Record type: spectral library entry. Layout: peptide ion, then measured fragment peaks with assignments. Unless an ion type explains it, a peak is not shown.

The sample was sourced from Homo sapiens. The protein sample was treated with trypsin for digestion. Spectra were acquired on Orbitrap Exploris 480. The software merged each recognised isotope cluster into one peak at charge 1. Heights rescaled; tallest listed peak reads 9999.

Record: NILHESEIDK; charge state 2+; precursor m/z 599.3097
[110.071,1742] immonium H
[129.102,1459] y1-H2O
[130.086,1057] y1-NH3
[147.113,2185] y1
[200.139,6075] a2
[228.135,3373] b2
[262.138,2310] y2
[304.163,1174] b5²⁺
[341.219,981] b3
[375.220,1157] y3
[720.345,1426] y6
[823.395,1793] b7
[857.402,8642] y7
[970.484,9999] y8
[1051.505,806] b9
Estimated probability: 99%

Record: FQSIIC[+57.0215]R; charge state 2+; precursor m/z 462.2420
[120.081,6784] immonium F
[175.120,1137] y1
[259.108,895] b2-NH3
[276.134,1484] b2
[448.235,1235] y3
[648.350,9999] y5
[758.396,935] y6-H2O
[759.383,1967] y6-NH3
[776.414,1073] y6
Estimated probability: 90%

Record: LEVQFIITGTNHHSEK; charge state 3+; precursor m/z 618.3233
[120.081,854] immonium F
[129.103,909] y1-H2O
[215.139,5839] a2
[228.134,2452] internal VQ
[233.164,1044] internal FI-CO
[243.134,7406] b2
[261.159,1236] internal FI
[276.135,883] internal QF
[339.166,1621] internal EVQ-H2O
[342.202,860] b3
[357.176,1616] internal EVQ
[363.185,1039] y3
[375.202,1885] internal VQF
[389.218,962] internal QFI
[500.247,1185] y4
[909.417,1284] y8
[1010.464,9999] y9
[1123.546,8232] y10
[1236.632,9950] y11
[1366.679,1099] y12-NH3
Estimated probability: 99%